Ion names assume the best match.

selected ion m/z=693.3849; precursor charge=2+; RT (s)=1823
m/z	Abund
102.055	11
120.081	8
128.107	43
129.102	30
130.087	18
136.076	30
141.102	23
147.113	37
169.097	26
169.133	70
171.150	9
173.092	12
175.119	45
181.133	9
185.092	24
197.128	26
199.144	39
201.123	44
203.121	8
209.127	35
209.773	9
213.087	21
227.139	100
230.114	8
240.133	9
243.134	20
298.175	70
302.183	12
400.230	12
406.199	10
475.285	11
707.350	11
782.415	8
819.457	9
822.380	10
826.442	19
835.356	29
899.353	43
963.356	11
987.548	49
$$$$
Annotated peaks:
mz,ion
227.139,b2
298.175,b3
987.548,y10
128.107,a1
199.144,a2
147.113,y1
209.127,b2-H2O
129.102,y1-H2O
169.097,PA internal
141.102,PA-CO internal
130.087,y1-NH3
173.092,AT internal
475.285,y4
819.457,y8
240.133,PAA internal
230.114,TQ internal
Possible peptides:
* [+42.0106]-IAATPAATTATQVK | 40%

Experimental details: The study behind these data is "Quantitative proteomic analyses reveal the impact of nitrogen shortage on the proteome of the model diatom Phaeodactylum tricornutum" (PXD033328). Species of origin: Phaeodactylum tricornutum. Experimental condition: strain: Pt1 CCMP2561; material: cells; time: 7 days. Protease: trypsin. Spectra were acquired by HCD fragmentation; the instrument was Q Exactive HF.